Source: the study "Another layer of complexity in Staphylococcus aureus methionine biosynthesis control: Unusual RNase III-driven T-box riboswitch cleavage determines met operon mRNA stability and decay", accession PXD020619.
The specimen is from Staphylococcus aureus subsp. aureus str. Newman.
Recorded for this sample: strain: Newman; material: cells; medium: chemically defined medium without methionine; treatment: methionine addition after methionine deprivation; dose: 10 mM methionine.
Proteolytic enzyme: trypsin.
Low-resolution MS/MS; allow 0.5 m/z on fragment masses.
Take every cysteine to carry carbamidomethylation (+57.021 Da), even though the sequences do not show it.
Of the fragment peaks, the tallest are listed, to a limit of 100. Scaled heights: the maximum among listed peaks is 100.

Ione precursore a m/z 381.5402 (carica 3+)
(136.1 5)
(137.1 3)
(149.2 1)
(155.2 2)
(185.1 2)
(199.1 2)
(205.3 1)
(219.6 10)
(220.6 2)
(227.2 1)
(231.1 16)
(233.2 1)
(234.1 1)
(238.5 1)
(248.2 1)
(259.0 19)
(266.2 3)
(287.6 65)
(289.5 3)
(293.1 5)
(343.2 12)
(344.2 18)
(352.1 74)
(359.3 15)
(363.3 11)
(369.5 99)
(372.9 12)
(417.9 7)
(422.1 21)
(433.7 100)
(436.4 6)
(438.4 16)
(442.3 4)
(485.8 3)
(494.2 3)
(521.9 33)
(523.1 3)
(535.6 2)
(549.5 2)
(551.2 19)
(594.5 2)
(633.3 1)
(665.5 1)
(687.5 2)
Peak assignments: 438.4 y4, 219.6 y4 2+, 287.6 y5 2+ +K[+8.0142], 352.1 y6 2+ +E, 433.7 y7 2+ +Y, 343.2 y6-H2O 2+, 259.0 b2-H2O, 422.1 b3-H2O, 551.2 b4-H2O, 344.2 b5-H2O 2+, 436.4 b7-H2O 2+, 485.8 b8-H2O 2+, 136.1 immonium Y
Candidates, best first:
1. EFYEK[+8.0142]PSVK[+8.0142] | 0.99
PTMs: a heavy SILAC label on K5 and a heavy SILAC label on K9 | Mass error: -0.2 ppm | Intensity explained: 60% | Cleavages seen: 4 of 8 | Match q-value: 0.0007 | Species: Staphylococcus aureus | Precursor neutral mass: 1141.599 Da | Stretches of unproven order: E1-F2, P6-K9